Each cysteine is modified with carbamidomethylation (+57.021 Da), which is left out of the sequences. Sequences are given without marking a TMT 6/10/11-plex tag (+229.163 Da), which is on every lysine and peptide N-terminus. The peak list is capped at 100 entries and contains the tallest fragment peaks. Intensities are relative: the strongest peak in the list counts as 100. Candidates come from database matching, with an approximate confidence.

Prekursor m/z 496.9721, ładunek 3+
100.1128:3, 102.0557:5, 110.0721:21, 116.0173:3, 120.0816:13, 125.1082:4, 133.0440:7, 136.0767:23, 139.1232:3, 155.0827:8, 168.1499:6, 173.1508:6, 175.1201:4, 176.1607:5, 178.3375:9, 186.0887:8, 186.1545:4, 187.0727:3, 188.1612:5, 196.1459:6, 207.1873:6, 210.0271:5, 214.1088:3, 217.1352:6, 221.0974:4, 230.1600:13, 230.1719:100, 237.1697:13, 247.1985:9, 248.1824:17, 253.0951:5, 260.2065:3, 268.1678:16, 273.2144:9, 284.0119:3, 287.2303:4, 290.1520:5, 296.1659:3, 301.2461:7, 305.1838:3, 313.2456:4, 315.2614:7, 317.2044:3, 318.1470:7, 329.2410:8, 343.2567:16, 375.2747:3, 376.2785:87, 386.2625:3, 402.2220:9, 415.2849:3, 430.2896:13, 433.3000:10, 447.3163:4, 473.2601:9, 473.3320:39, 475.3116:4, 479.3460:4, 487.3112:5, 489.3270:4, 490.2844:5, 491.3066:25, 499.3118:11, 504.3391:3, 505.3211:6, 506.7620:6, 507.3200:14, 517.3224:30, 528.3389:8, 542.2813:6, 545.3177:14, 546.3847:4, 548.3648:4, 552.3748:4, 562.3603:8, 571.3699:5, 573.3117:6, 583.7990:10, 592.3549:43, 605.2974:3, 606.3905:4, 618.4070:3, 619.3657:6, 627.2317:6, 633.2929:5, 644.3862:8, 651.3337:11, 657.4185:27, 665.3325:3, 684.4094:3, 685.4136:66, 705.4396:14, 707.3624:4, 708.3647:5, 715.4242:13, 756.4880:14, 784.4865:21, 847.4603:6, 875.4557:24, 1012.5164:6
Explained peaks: 230.17 is intact tag; 268.17 is int(PAV); 315.26 is a1; 343.26 is b1; 376.28 is y1; 430.29 is b2; 489.33 is a3; 491.31 is y2; 499.31 is b3-H2O; 517.32 is b3; 592.35 is y3; 657.42 is a5; 685.41 is b5; 705.44 is y4; 756.49 is a6; 784.49 is b6
Potential peptides:
1) LSSPAVITDK 0.99
Modified residues: only the fixed ones
Molecular formula: C61[13C]8H119N13[15N]2O20
Monoisotopic mass: 1487.8965 Da
Precursor error: -1.4 ppm
Intensity explained: 45%
Backbone bonds with an ion: 8 of 9
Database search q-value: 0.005
Protein match: Plasminogen (PLG, P00747)
Location: 671-680
Protein's organism: Homo sapiens
Neutral mass: 1487.894 Da
Order taken from the database: P4-A5

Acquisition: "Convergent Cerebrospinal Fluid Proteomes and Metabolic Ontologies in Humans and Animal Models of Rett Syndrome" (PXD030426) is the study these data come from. Species in the dataset: Homo sapiens and Rattus norvegicus. The study compares proteomes of wild type and Mecp2 knockout rat cortex, hippocampus and cerebrospinal fluid at postnatal day 25, cerebrospinal fluid of Rett syndrome patients before and after recombinant IGF-1 treatment, and LUHMES neurons carrying Mecp2 knockout or disease-associated point mutations. Tissue and cell samples were TMT-labelled; cerebrospinal fluid was measured label-free. Only two TMT pooled runs are deposited here. Proteolysis: trypsin. Mass spectrometer Orbitrap Fusion Lumos, fragmentation HCD.